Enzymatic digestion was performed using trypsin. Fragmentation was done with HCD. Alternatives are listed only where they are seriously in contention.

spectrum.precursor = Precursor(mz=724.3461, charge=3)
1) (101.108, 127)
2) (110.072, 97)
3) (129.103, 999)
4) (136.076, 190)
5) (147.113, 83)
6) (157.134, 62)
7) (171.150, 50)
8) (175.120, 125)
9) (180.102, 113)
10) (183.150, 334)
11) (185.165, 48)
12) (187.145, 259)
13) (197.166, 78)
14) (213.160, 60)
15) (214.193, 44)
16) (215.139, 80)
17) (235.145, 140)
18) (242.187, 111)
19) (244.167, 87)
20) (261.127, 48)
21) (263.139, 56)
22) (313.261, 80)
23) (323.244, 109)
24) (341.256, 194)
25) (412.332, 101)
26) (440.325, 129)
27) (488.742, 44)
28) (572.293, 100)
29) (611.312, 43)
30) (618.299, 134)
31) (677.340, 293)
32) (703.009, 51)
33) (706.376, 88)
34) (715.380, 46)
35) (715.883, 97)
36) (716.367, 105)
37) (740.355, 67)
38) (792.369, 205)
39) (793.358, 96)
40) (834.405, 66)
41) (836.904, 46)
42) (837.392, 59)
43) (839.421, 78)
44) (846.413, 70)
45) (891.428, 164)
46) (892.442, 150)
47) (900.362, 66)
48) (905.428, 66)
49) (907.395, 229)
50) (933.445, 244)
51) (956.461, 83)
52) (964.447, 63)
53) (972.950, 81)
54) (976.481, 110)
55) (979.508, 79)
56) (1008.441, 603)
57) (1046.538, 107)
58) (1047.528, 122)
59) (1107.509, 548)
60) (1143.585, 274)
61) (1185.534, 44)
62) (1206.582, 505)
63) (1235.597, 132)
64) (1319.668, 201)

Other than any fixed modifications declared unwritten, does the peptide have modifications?
Yes (oxidation on M2).

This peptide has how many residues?
18 residues in total.

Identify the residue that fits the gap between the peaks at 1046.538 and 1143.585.
Between the peaks lies a gap of 97.047, matching proline (P), for which the residue mass is 97.053.

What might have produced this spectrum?
LM[+15.9949]THDGNDKPLSENEIWR - 99%

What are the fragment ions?
imm. K (101.108) | imm. H (110.072) | y1 (175.120) | b2 (261.127) | y9^2+ (572.293) | parent-64^3+ (703.009) | y14^2+ (836.904) | y6 (846.413) | b8 (900.362) | y15^2+ (905.428) | y7 (933.445) | b9-64 (964.447) | y8 (1046.538) | b10-18 (1107.509) | y9 (1143.585)